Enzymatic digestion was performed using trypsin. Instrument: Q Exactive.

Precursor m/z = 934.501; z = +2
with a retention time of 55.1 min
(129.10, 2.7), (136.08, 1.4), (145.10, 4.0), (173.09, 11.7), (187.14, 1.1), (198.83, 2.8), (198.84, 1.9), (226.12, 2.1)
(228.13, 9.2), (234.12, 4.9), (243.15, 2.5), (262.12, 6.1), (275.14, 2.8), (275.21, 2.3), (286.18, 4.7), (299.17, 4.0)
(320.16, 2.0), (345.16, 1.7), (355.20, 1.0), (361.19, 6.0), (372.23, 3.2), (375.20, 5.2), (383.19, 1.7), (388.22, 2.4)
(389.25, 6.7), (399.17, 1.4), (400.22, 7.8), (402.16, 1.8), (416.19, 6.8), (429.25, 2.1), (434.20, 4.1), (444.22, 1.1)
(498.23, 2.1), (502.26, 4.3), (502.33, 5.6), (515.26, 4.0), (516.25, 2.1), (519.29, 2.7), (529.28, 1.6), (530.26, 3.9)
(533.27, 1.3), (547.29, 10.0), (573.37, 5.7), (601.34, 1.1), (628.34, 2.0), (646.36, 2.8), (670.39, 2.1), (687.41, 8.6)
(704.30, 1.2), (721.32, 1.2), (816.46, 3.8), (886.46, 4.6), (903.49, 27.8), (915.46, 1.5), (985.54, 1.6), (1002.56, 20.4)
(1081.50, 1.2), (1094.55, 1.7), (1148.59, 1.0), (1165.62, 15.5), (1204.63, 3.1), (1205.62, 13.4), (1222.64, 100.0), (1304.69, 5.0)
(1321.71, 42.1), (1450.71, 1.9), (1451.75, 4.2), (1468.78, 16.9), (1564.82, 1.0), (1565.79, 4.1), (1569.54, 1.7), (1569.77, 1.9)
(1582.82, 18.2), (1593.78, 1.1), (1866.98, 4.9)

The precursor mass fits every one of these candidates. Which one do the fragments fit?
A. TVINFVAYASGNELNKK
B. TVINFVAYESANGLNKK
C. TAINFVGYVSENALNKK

C, peptide TAINFVGYVSENALNKK. b and y ions that find a matching peak: 4 for A, 4 for B and 19 for C.

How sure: 99%
Peak assignments: 129.10 is y1-H2O, 136.08 is immonium Y, 145.10 is a2, 173.09 is b2, 228.13 is int(IN), 234.12 is int(NF-CO), 243.15 is int(NK), 262.12 is int(NF), 275.21 is y2, 286.18 is b3, 299.17 is int(AIN), 320.16 is int(VGY), 361.19 is int(NFV), 372.23 is y3-NH3, 375.20 is int(INF), 383.19 is b4-NH3, 389.25 is y3, 400.22 is b4, 402.16 is int(SENA), 502.33 is y4, 519.29 is a5, 529.28 is b5-H2O, 530.26 is b5-NH3, 547.29 is b5, 573.37 is y5, 628.34 is b6-H2O, 646.36 is b6, 670.39 is y6-NH3, 687.41 is y6, 816.46 is y7, 886.46 is y8-NH3, 903.49 is y8, 985.54 is y9-NH3, 1002.56 is y9, 1148.59 is y10-NH3, 1165.62 is y10, 1204.63 is y11-H2O, 1205.62 is y11-NH3, 1222.64 is y11, 1304.69 is y12-NH3, 1321.71 is y12, 1451.75 is y13-NH3, 1468.78 is y13, 1564.82 is y14-H2O, 1565.79 is y14-NH3, 1582.82 is y14, 1593.78 is b15